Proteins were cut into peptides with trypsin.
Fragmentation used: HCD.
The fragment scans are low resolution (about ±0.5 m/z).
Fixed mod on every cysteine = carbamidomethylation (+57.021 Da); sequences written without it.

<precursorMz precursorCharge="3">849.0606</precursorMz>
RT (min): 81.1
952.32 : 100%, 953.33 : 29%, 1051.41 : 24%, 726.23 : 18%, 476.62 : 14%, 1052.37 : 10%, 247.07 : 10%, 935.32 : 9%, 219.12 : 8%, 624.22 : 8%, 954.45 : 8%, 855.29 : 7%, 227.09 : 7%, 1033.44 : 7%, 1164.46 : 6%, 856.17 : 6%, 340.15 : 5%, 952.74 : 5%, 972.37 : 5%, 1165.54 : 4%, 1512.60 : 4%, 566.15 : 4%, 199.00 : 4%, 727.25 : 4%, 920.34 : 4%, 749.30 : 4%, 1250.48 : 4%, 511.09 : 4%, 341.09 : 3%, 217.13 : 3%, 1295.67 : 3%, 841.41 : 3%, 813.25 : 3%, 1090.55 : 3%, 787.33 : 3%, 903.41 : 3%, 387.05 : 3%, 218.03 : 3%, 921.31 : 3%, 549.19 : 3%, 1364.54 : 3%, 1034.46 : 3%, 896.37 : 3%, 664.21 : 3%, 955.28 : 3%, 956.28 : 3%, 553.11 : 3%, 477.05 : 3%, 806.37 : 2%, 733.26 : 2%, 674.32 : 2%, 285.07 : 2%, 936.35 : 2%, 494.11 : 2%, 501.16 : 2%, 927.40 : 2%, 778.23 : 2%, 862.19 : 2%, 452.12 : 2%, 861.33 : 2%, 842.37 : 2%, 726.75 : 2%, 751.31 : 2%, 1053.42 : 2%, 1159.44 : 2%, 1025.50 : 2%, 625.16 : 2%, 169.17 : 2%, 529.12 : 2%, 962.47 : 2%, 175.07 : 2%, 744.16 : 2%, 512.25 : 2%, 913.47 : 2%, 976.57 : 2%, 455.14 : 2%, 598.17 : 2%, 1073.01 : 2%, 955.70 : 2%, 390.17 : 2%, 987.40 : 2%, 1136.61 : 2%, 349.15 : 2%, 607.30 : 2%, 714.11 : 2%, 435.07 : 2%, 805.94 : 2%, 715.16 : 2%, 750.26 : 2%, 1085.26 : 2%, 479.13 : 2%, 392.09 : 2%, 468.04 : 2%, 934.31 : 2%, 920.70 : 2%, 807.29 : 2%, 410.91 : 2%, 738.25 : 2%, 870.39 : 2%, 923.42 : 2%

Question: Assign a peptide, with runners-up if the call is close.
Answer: VFYPELGNIGCMIVPECNNYR
Reliability: 99%
Runners-up: none

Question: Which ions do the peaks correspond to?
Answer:
- y3, 452.12
- y4, 566.15
- y5, 726.23
- y6, 855.29
- y7, 952.32
- y7++, 476.62
- y8, 1051.41
- y9, 1164.46
- y10, 1295.67
- y12, 1512.60
- y13++, 813.25
- b2, 247.07
- b6, 749.30
- b7, 806.37
- b8, 920.34
- b9, 1033.44
- b10, 1090.55
- b11, 1250.48
- y4-NH3, 549.19
- y7-NH3, 935.32
- b8-NH3, 903.41
- b12-NH3, 1364.54
- a2, 219.12
- b6 13C, 750.26
- b7 13C, 807.29
- y7-NH3 13C, 936.35
- y8 13C, 1052.37
- y9 13C, 1165.54

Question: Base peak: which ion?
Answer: m/z 952.32 is identified as y7, representing the last 7 residues (PECNNYR), charge 1+.